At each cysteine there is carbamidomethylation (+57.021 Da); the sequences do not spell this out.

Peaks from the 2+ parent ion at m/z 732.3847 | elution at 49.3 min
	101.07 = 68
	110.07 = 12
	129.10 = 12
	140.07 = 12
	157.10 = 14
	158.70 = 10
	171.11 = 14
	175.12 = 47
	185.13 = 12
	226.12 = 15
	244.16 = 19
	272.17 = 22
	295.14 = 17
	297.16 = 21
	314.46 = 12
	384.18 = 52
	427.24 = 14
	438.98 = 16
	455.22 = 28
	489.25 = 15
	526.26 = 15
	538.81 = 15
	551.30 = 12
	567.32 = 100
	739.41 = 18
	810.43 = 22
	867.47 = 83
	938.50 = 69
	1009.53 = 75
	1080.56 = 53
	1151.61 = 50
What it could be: {"SPQAAAAGATAPPTPR": "99%"}
PTMs: none
Formula: C62H102N20O21
Theoretical neutral mass: 1462.7528 Da
Mass error: +1.4 ppm
Matched intensity: 82%
Bonds covered: 10 of 15
Precursor neutral mass: 1462.755 Da
Residues the ladder does not order: S1-Q3, T10-A11, P12-T14
Peaks accounted for: 101.07 = immonium Q | 157.10 = a2+ | 175.12 = y1+ | 226.12 = int PQ | 272.17 = y2+ | 295.14 = b3-H2O+ | 297.16 = int PQA | 384.18 = b4+ | 455.22 = b5+ | 526.26 = b6+ | 567.32 = y5+ | 739.41 = y7+ | 810.43 = y8+ | 867.47 = y9+ | 938.50 = y10+ | 1009.53 = y11+ | 1080.56 = y12+ | 1151.61 = y13+

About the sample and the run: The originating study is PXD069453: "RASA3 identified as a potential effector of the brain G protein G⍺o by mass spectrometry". Material from Mus musculus was analysed. Recorded for this sample: material: whole brain lysate immunoprecipitate; treatment: anti-Gαo IP, GDP; dose: 100 µM nucleotide; extract: gel plug in-gel tryptic digest. Protein digestion was performed with trypsin. The measurements used Q Exactive Plus as the mass spectrometer and HCD for fragmentation.